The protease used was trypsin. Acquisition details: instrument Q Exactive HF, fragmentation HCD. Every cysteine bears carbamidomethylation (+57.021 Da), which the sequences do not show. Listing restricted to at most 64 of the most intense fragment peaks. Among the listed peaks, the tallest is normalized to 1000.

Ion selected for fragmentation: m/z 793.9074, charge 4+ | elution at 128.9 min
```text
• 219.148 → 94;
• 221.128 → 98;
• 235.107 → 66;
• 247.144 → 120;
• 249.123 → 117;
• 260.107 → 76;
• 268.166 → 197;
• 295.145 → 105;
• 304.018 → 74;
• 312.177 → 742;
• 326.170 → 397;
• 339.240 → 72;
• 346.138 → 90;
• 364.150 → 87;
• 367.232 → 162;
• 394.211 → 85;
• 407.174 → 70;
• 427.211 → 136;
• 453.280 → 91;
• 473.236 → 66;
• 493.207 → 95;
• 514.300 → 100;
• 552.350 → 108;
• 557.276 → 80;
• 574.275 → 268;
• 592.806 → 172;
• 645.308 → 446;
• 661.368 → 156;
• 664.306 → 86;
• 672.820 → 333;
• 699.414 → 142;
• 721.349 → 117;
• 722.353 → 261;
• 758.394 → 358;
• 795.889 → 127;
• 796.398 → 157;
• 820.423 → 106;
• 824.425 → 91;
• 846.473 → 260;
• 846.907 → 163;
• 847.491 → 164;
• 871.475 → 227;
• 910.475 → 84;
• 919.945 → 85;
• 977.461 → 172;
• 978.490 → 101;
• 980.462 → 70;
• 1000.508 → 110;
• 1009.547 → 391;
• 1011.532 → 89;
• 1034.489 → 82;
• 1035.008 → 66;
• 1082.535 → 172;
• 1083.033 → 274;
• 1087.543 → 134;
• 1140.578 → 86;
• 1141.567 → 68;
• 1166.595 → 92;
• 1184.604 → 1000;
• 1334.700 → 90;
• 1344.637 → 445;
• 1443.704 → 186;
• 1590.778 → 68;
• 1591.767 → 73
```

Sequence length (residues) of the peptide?
27 residues long.

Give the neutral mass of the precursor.
3171.600 Da = 4 × (m/z − 1.00728).

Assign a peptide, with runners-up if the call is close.
GKPAVVFFYPLDFTFVCPSELIAFDHR [99%]

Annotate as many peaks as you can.
m/z 219.148: internal VF-CO
m/z 221.128: internal FT-CO
m/z 247.144: internal VF
m/z 249.123: internal FT
m/z 260.107: internal VC
m/z 268.166: b6-NH3 2+
m/z 295.145: internal FF
m/z 312.177: y2
m/z 326.170: internal PLD
m/z 346.138: internal DFT-H2O
m/z 364.150: internal DFT
m/z 367.232: internal PAVV
m/z 394.211: internal VFF
m/z 407.174: internal FVC
m/z 453.280: b5
m/z 473.236: internal PLDF
m/z 514.300: internal PAVVF
m/z 552.350: b6
m/z 557.276: internal VFFY
m/z 574.275: y4
m/z 592.806: y10 2+
m/z 645.308: y5
m/z 661.368: internal PAVVFF
m/z 664.306: y11-NH3 2+
m/z 672.820: y11 2+
m/z 699.414: b7
m/z 721.349: internal PLDFTF
m/z 722.353: y12 2+
m/z 758.394: y6
m/z 795.889: y13 2+
m/z 796.398: y13 2+ 13C
m/z 871.475: y7
m/z 919.945: y15 2+
m/z 977.461: y16 2+
m/z 1000.508: y8
m/z 1009.547: b9
m/z 1035.008: b18-NH3 2+
m/z 1082.535: y18 2+
m/z 1083.033: y18 2+ 13C
m/z 1087.543: y9
m/z 1166.595: y10-H2O
m/z 1184.604: y10
m/z 1334.700: b12
m/z 1344.637: y11
m/z 1443.704: y12
m/z 1590.778: y13

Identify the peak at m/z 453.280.
The peak at m/z 453.280 is the ion b5, which here means the first 5 residues (GKPAV), charge 1+.

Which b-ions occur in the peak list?
b5, b6, b7, b9 and b12.

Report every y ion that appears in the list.
y2, y4, y5, y6, y7, y8, y9, y10, y11, y12, y13, y15, y16 and y18.